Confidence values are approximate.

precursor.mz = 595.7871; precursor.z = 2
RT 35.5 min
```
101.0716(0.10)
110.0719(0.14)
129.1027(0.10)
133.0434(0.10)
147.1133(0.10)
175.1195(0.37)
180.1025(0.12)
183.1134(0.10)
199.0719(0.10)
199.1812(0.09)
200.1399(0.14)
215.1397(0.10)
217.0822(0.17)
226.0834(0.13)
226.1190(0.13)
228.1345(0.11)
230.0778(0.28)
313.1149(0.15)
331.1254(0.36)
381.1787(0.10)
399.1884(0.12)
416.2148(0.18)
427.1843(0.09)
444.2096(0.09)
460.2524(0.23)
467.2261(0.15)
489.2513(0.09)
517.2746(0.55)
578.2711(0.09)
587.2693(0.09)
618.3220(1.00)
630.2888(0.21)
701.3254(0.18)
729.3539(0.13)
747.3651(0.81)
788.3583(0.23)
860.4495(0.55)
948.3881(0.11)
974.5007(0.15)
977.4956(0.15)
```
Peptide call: TN(deam)NLETGPSTR
Confidence in the match: very strong, 99%
Alternatives: none found
Share of listed intensity explained: 67%
Protein's organism: Homo sapiens
Fragment assignments: y(1) at 175.1195 | y(4) at 460.2524 | y(5) at 517.2746 | y(6) at 618.3220 | y(7) at 747.3651 | y(8) at 860.4495 | y(9) at 974.5007 | b(2) at 217.0822 | b(3) at 331.1254 | b(4) at 444.2096 | y(7)-H2O at 729.3539 | b(2)-H2O at 199.0719 | b(3)-H2O at 313.1149 | b(4)-NH3 at 427.1843 | a(4) at 416.2148 | prec-NH3²⁺ at 587.2693 | int NL-CO at 200.1399 | int NL at 228.1345 | int N(deam)N at 230.0778
Likely co-fragmented peptide: ENC(cam)SAYYER (2+), giving y(3) at 467.2261 | y(4) at 630.2888 | y(5) at 701.3254 | y(6) at 788.3583 | y(7) at 948.3881

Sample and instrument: The analysed material came from Homo sapiens. Sample details: material: colorectal tissue, microdissected cells (FFPE); clinical group: adenoma. Proteins were proteolysed with trypsin. The fragments were produced by HCD.